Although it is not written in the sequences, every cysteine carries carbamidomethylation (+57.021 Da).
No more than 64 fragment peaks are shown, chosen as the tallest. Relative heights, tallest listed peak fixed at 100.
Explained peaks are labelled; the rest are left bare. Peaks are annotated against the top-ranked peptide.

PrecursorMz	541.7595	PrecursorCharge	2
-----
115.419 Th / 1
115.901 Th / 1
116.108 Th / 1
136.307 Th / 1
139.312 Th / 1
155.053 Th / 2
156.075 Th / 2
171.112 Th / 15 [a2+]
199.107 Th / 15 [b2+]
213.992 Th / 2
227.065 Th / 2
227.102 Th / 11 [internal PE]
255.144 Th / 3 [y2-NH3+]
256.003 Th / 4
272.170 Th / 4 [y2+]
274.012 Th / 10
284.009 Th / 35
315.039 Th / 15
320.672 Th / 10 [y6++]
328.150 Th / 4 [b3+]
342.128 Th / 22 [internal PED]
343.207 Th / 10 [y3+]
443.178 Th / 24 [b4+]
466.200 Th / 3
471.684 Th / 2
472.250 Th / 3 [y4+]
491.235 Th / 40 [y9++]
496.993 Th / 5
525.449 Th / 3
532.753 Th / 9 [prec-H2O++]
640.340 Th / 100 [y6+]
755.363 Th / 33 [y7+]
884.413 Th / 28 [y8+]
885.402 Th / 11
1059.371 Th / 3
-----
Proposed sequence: TPEDPAEAPR
Certainty: 0.99
Mods: none; Chemical formula: C45H71N13O18; Matched intensity: 76%; Bonds covered: 7 of 9; Source protein: Brevican core protein (BCAN, Q96GW7); Residues: 420-429; Protein's organism: Homo sapiens; Observed mass: 1081.504 Da; Order taken from the database: P5-A6, P9-R10

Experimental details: Sample organism: Homo sapiens. Fragmentation: HCD.